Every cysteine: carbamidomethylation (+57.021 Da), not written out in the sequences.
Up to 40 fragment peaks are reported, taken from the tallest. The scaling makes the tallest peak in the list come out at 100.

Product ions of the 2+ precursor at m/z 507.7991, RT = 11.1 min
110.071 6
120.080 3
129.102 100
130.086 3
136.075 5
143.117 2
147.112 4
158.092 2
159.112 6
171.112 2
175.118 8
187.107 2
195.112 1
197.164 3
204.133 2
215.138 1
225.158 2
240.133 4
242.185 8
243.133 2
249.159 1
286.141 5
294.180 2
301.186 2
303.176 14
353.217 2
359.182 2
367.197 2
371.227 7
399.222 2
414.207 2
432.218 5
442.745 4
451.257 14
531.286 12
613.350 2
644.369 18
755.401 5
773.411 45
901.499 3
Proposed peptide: IKEIVEQR, 99%
PTMs: none | Share of listed intensity explained: 49% | Protein match: Apolipoprotein A-I (APOA1, B5XBH3) | Location: 143-150 | Species: Salmo salar
Peak assignments: y1 = 175.118; y2 = 303.176; y3 = 432.218; y4 = 531.286; y5 = 644.369; y6 = 773.411; y7 = 901.499; y7^2 = 451.257; b2 = 242.185; b3 = 371.227; y1-NH3 = 158.092; y3-H2O = 414.207; y6-H2O = 755.401; y7-NH3^2 = 442.745; b2-NH3 = 225.158; b3-H2O = 353.217; int EI-CO = 215.138; int EI = 243.133

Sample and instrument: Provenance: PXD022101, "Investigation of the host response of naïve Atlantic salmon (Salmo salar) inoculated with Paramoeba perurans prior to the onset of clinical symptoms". Taxonomy: Salmo salar. Serum diluted in Tris/SDS buffer, reduced with DTT, FASP clean-up, iodoacetamide alkylation, trypsin digestion, C18 StageTip desalting; 60 min C18 nanoLC gradient, Q Exactive data-dependent top-12 HCD, label-free. Experimental condition: material: blood serum. The digest was prepared with trypsin. Setup: Q Exactive, HCD.